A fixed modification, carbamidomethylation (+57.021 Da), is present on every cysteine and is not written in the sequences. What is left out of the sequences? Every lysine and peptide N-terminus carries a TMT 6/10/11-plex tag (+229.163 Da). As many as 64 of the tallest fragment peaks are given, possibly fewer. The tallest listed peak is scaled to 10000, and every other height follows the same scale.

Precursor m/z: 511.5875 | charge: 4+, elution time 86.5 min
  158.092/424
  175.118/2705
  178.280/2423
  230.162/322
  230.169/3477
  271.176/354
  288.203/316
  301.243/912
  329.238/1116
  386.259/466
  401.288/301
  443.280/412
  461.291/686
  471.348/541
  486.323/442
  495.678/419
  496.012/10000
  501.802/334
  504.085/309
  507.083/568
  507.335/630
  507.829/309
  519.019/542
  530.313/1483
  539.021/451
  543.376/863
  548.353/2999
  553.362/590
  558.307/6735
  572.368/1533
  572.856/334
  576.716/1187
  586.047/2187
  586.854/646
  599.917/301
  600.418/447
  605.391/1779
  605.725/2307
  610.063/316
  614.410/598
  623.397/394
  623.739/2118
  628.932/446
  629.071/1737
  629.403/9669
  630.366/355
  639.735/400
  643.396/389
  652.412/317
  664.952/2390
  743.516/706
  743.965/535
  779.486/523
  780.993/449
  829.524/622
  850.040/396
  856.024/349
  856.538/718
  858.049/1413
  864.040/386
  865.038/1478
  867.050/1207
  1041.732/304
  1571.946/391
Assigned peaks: 175.12 y1 +R, 288.20 y2 +L, 401.29 y3 +I, 1041.73 y7, 743.52 y9(2+) +SK, 496.01 y9(3+), 553.36 y11(3+) +GN[Deamidated], 858.05 y12(2+) +G, 572.37 y12(3+), 329.24 b1 +V, 386.26 b2 +G, 443.28 b3 +G, 558.31 b4 +N[Deamidated], 501.80 b6(2+) +SK, 530.31 b7(2+) +G, 586.85 b8(2+) +I, 643.40 b9(2+) +L, 548.35 b10(3+) +K, 586.05 b11(3+) +I, 623.74 b12(3+) +L, 158.09 y1-17, 271.18 y2-17, 301.24 a1, 507.08 parent-18(4+), 471.35 int(LK), 230.17 whole tag, 507.34 parent-18(4+)+i
Sequence: VGGN[Deamidated]SKGILKILR
How sure: very strong
Modifications: deamidation on N4
Molecular formula: C84[13C]12H170N21[15N]3O23
Error: +1.2 ppm
Explained intensity: 54%
Cleavages seen: 11 of 12
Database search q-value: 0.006

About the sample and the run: Species listed for the study: Canis lupus familiaris and Angiostrongylus vasorum. Sample conditions: material: plasma (citrate); health: healthy; tmt channels: Angiostrongylus vasorum ESP-treated and PBS control, 5 dogs each; extract: post-polymer N-terminal peptides (TAILS). The enzyme used for digestion was trypsin. The instrument was Orbitrap Fusion Lumos, and the fragmentation method was HCD.